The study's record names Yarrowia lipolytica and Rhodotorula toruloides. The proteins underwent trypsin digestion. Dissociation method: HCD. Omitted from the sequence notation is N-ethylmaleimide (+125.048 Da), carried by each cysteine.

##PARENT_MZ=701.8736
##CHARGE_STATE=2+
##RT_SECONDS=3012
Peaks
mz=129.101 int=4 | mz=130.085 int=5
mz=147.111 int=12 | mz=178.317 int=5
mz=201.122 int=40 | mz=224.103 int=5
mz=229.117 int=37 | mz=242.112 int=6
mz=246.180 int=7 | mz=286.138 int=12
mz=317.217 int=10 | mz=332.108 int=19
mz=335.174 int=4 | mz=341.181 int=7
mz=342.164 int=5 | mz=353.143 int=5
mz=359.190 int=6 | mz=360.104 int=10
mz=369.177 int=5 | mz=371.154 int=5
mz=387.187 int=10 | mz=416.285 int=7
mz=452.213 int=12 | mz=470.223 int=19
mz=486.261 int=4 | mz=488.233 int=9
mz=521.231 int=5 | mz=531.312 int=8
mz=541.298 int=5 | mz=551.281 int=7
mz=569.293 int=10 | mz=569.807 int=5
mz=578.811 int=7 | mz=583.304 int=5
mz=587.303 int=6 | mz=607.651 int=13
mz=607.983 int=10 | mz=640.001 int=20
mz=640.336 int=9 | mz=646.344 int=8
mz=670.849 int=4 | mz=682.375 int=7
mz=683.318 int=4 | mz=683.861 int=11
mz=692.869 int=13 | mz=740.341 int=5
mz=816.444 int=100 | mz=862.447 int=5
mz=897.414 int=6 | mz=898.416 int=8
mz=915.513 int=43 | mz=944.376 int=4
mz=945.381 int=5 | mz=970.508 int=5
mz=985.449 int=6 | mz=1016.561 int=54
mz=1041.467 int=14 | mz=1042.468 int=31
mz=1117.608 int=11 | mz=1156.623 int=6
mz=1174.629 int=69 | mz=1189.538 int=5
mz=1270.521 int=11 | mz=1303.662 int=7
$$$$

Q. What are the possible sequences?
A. VEGTTVLGDDVAVK
Assignment confidence: 99%

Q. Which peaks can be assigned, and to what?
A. 147.111: y1 +K, 246.180: y2 +V, 317.217: y3 +A, 416.285: y4 +V, 531.312: y5 +D, 646.344: y6 +D, 816.444: y8 +LG, 915.513: y9 +V, 1016.561: y10 +T, 1117.608: y11 +T, 1174.629: y12 +G, 1303.662: y13 +E, 229.117: b2 +VE, 286.138: b3 +G, 387.187: b4 +T, 488.233: b5 +T, 587.303: b6 +V, 129.101: y1-H2O, 130.085: y1-NH3, 1156.623: y12-H2O, 578.811: y12-H2O 2+, 369.177: b4-H2O, 470.223: b5-H2O, 569.293: b6-H2O, 682.375: b7-H2O, 201.122: a2, 359.190: a4, 692.869: parent-H2O 2+

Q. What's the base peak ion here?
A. m/z 816.444 is y8: the last 8 residues (LGDDVAVK), charge 1+.

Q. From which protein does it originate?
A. mannose-1-phosphate guanylyltransferase (FGENESH: predicted gene_6.417, A0A061AYE4, Rhodotorula toruloides), residues 328 to 341.